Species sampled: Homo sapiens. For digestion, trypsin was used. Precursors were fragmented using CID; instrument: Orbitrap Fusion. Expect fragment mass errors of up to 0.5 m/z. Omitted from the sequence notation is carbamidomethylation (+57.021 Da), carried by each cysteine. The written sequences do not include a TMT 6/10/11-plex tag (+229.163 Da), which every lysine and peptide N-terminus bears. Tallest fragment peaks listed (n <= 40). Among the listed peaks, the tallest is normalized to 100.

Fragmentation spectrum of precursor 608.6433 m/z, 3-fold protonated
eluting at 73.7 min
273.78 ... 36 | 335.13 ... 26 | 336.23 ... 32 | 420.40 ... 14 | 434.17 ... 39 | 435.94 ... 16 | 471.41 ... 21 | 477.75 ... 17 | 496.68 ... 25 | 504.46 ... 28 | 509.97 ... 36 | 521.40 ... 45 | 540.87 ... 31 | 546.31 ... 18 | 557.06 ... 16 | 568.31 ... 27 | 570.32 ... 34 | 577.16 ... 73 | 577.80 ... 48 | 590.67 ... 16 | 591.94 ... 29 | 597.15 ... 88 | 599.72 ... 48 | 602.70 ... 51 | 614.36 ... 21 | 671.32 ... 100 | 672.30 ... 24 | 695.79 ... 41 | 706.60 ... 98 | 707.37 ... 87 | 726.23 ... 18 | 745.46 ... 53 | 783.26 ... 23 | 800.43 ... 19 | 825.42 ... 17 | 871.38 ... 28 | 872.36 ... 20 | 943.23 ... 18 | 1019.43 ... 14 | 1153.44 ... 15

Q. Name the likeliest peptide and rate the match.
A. LQVTPADSGEYVCR, confident

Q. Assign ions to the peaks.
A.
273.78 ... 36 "?" | 335.13 ... 26 "y2" | 336.23 ... 32 "?" | 420.40 ... 14 "b6^2" | 434.17 ... 39 "y3" | 435.94 ... 16 "y7^2" | 471.41 ... 21 "?" | 477.75 ... 17 "b7^2" | 496.68 ... 25 "?" | 504.46 ... 28 "?" | 509.97 ... 36 "?" | 521.40 ... 45 "b8^2" | 540.87 ... 31 "b9-H2O^2" | 546.31 ... 18 "?" | 557.06 ... 16 "?" | 568.31 ... 27 "y10-H2O^2" | 570.32 ... 34 "b3" | 577.16 ... 73 "y10^2" | 577.80 ... 48 "?" | 590.67 ... 16 "?" | 591.94 ... 29 "?" | 597.15 ... 88 "y4" | 599.72 ... 48 "?" | 602.70 ... 51 "precursor-H2O^3" | 614.36 ... 21 "b10^2" | 671.32 ... 100 "b4" | 672.30 ... 24 "b4 isotope" | 695.79 ... 41 "b11^2" | 706.60 ... 98 "?" | 707.37 ... 87 "?" | 726.23 ... 18 "y5" | 745.46 ... 53 "b12^2" | 783.26 ... 23 "y6" | 800.43 ... 19 "?" | 825.42 ... 17 "b13^2" | 871.38 ... 28 "?" | 872.36 ... 20 "?" | 943.23 ... 18 "?" | 1019.43 ... 14 "?" | 1153.44 ... 15 "y10"

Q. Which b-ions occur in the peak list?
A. b3, b4, b6, b7, b8, b10, b11, b12 and b13.